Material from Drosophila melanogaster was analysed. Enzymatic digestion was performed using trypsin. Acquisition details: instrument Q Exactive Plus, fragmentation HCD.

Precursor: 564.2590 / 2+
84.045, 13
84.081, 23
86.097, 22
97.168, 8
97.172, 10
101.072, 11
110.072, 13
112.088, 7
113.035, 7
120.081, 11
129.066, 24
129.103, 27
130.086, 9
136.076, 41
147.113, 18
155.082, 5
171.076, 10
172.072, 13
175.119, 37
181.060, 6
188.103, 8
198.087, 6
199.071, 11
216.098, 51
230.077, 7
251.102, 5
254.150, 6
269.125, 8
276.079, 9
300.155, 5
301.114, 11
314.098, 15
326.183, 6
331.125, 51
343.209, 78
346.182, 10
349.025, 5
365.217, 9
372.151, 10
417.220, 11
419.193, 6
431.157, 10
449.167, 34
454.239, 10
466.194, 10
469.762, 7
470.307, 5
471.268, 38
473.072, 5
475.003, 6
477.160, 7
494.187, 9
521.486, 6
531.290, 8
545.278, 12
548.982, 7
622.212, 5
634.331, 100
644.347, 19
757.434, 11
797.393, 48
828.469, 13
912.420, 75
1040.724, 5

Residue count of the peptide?
9 residues in total.

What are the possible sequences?
TNDYYQPAR
Estimated probability: 0.99
Other contenders: nothing close

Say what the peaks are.
immonium Q-17 (84.045), immonium Q (101.072), immonium R-17 (112.088), immonium Y (136.076), y1 (175.119), a2 (188.103), b2-18 (198.087), b2-17 (199.071), b2 (216.098), internal-ND (230.077), b3-17 (314.098), y3-17 (326.183), b3 (331.125), y3 (343.209), y4-17 (454.239), a4 (466.194), y4 (471.268), b4-17 (477.160), b4 (494.187), y5 (634.331), y6 (797.393), y7 (912.420)

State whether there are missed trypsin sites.
Count: 0.

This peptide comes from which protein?
Cheerio, isoform O (cher, A0A0B4KHN1), residues 149 to 157.